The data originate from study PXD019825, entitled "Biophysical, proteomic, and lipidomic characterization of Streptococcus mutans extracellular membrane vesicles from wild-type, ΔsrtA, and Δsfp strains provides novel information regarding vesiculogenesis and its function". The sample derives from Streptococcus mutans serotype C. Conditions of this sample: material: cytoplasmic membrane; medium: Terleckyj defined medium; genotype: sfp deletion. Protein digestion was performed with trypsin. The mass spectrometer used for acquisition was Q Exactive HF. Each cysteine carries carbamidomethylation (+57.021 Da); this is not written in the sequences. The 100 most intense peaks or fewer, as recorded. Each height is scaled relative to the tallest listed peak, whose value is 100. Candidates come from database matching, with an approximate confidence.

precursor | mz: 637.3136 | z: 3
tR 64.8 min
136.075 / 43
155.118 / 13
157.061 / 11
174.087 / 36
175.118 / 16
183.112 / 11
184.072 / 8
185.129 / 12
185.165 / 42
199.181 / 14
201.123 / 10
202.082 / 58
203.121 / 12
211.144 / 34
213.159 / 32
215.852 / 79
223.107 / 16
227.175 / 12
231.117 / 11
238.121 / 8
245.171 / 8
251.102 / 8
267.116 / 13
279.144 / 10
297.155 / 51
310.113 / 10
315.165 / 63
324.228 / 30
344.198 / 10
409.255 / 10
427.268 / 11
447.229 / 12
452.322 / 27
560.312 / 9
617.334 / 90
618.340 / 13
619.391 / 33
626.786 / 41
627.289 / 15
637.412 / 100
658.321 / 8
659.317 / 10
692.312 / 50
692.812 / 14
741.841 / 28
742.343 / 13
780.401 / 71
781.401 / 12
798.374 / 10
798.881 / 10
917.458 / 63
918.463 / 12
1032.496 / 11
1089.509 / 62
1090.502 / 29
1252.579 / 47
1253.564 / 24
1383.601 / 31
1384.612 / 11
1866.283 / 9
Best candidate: NSIIVMYGDHYGIANSR 99%
Molecular formula: C83H128N24O26S
Precursor mass error: +2.0 ppm
Matched intensity: 69%
Backbone bonds with an ion: 13 of 16
From protein: LTA synthase family protein (IGS65_004215, A0AAX1K4M8)
Location: 480-496
Taxon: Streptococcus mutans
Peak labels: 175.118 -> y1 +R; 447.229 -> y4 +ANS; 560.312 -> y5 +I; 617.334 -> y6 +G; 780.401 -> y7 +Y; 917.458 -> y8 +H; 1032.496 -> y9 +D; 1089.509 -> y10 +G; 1252.579 -> y11 +Y; 626.786 -> y11^2; 1383.601 -> y12 +M; 692.312 -> y12^2; 741.841 -> y13^2 +V; 798.374 -> y14^2 +I; 202.082 -> b2 +NS; 315.165 -> b3 +I; 184.072 -> b2-H2O; 297.155 -> b3-H2O; 174.087 -> a2; 183.112 -> internal SI-H2O; 185.129 -> internal IA; 185.165 -> internal IV-CO; 199.181 -> internal II-CO; 201.123 -> internal SI; 203.121 -> internal VM-CO; 213.159 -> internal IV; 227.175 -> internal II; 231.117 -> internal VM; 310.113 -> internal GDH; 344.198 -> internal IVM; 136.075 -> Y immonium; 618.340 -> y6+i; 627.289 -> y11^2+i; 692.812 -> y12^2+i; 742.343 -> y13^2+i; 781.401 -> y7+i; 798.881 -> y14^2+i; 918.463 -> y8+i; 1384.612 -> y12+i